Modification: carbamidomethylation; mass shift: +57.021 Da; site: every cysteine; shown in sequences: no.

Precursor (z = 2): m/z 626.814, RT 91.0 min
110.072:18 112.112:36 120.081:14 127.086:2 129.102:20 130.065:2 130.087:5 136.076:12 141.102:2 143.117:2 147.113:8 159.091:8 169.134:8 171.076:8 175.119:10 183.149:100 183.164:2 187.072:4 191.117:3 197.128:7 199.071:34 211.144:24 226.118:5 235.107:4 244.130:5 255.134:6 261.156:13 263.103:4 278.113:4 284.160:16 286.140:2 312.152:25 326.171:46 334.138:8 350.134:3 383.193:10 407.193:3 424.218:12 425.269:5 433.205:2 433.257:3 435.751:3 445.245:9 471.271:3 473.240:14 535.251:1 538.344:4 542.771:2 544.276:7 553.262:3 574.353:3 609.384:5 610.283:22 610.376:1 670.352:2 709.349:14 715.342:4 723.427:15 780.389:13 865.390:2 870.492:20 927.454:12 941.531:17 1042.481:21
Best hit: [+26.0157]-ALDFAVGEYNK
Confidence: probable
Backbone bonds with an ion: 9 of 10
Species: Homo sapiens
Neutral mass: 1251.613 Da
Fragment annotation: 120.081 = F immonium, 129.102 = y1-H2O, 130.087 = y1-NH3, 136.076 = Y immonium, 147.113 = y1, 183.149 = a2, 187.072 = int. GE, 211.144 = b2, 235.107 = int. DF-CO, 244.130 = y2-NH3, 261.156 = y2, 263.103 = int. DF, 278.113 = int. YN, 286.140 = int. VGE, 326.171 = b3, 334.138 = int. DFA, 350.134 = int. GEY, 407.193 = y3-NH3, 424.218 = y3, 433.205 = int. DFAV, 445.245 = a4, 473.240 = b4, 535.251 = y4-H2O, 544.276 = b5, 553.262 = y4, 610.283 = y5, 709.349 = y6, 780.389 = y7, 927.454 = y8, 1042.481 = y9

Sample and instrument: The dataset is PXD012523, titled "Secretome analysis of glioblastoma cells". Derived from Homo sapiens. Sample details: strain: LN308 glioblastoma cell line; material: conditioned medium (secretome); medium: serum-free DMEM; extract: ethanol-precipitated proteins, tryptic digest. The peptides come from proteins digested with trypsin. Tandem mass spectra were obtained on Q Exactive by means of HCD fragmentation.